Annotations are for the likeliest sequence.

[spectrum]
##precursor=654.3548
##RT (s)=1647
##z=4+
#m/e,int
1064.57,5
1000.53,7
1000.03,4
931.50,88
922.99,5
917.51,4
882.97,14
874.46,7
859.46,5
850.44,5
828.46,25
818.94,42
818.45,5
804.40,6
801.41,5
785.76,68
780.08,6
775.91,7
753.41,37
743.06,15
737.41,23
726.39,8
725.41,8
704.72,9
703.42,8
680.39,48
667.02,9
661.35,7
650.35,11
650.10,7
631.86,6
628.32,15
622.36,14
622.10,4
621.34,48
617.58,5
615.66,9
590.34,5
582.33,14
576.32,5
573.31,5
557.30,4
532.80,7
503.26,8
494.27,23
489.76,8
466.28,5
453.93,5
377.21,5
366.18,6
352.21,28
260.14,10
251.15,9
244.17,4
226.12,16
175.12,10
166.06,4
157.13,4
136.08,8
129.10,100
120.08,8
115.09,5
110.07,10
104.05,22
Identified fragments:
104.05 immonium M
110.07 immonium H
120.08 immonium F
136.08 immonium Y
175.12 y1
226.12 internal PQ
251.15 internal IH
260.14 b2
352.21 y6++
366.18 internal DIH
377.21 b6++
453.93 y12+++
489.76 b8++
494.27 internal KDIH
503.26 b4
532.80 y9++
573.31 y5-NH3
582.33 y10++
590.34 y5
621.34 y16+++
628.32 b10++
631.86 y11++
650.10 precursor-NH3++++
650.35 precursor-NH3++++ 13C
667.02 y17+++
680.39 y12++
703.42 y6
704.72 y18+++
725.41 a6
737.41 y13++
743.06 b19+++
753.41 b6
775.91 b13++
785.76 y20+++
801.41 y7-NH3
818.45 y7
818.94 y14++
828.46 y21+++
874.46 y15-NH3++
882.97 y15++
917.51 y8
922.99 y16-NH3++
931.50 y16++
1000.03 y17++
1000.53 y17++ 13C
1064.57 y9
Candidate sequences:
1. MKKDIHPQYNPVVFVDITTGRR [0.99]
Mods: none
Formula: C117H188N34O32S
Calculated mass: 2613.3850 Da
Mass error: +2.0 ppm
Cleavages seen: 18 of 21
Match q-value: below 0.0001
From protein: 50S ribosomal protein L31 (Amuc_1430, B2UKX9)
Location: 19-40
Species: Akkermansia muciniphila
Order taken from the database: K3-D4, G20-R21

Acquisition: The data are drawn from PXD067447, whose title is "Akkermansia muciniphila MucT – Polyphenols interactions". The biological source of the sample is Akkermansia muciniphila ATCC BAA-835. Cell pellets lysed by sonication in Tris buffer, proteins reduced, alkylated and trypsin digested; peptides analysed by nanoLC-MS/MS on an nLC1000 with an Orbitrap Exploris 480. Conditions of this sample: strain: MucT (ATCC BAA-835); material: cells; medium: basal medium; treatment: vehicle control; time: 12 h. The proteins underwent trypsin digestion. Which instrument and fragmentation? Orbitrap Exploris 480 and HCD.